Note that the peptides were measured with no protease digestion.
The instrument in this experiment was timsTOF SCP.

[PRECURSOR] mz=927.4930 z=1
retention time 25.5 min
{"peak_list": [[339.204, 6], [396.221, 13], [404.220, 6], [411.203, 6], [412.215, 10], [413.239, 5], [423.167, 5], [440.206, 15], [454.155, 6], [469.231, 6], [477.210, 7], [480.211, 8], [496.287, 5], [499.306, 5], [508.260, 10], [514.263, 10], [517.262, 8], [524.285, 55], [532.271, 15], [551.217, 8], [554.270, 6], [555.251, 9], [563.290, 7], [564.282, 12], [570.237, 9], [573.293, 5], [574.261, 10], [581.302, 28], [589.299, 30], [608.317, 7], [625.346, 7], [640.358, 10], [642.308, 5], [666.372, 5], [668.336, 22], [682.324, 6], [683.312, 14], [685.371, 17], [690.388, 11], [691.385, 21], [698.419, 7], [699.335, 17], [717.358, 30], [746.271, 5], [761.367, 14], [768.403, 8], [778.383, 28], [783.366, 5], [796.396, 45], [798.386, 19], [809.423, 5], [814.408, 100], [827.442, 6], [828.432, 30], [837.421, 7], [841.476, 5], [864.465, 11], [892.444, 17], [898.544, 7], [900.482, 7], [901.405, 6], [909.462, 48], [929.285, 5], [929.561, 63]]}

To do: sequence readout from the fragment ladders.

The precursor ion at m/z 927.4930 carries charge 1+, so its neutral mass is 926.486 Da.

From a start of water plus a proton (19.018), the y ions read from the C-terminal end:
y? 404.220: +385.202 = an open gap
y? 532.271: +128.051 = Q
y? 589.299: +57.028 = G
y? 717.358: +128.059 = Q
y? 814.408: +97.050 = P
Last y ion to whole peptide (MH+): 113.09 = L/I

From the N-terminus, the b series, with one proton (1.007) as its origin:
b? 339.204: +338.197 = an open gap
b? 396.221: +57.017 = G
b? 524.285: +128.064 = Q
b? 581.302: +57.017 = G
b? 668.336: +87.034 = S
b? 796.396: +128.060 = Q
Gap between the last b ion and the whole peptide (MH+, less water): 113.09 = L/I

The matched peptide reads LPQGQGSQL and has a calculated mass of 926.482 Da. These steps cannot tell L from I.

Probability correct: 99%
Fragment ions: b3+ at 339.204; b4+ at 396.221; y4+ at 404.220; internal PQGQ at 411.203; a5+ at 496.287; y5-H2O+ at 514.263; b5+ at 524.285; y5+ at 532.271; internal PQGQGS at 555.251; b6-H2O+ at 563.290; b6-NH3+ at 564.282; b6+ at 581.302; y6+ at 589.299; b7+ at 668.336; y7-H2O+ at 699.335; y7+ at 717.358; a8+ at 768.403; b8-H2O+ at 778.383; b8+ at 796.396; y8+ at 814.408; prec-H2O+ at 909.462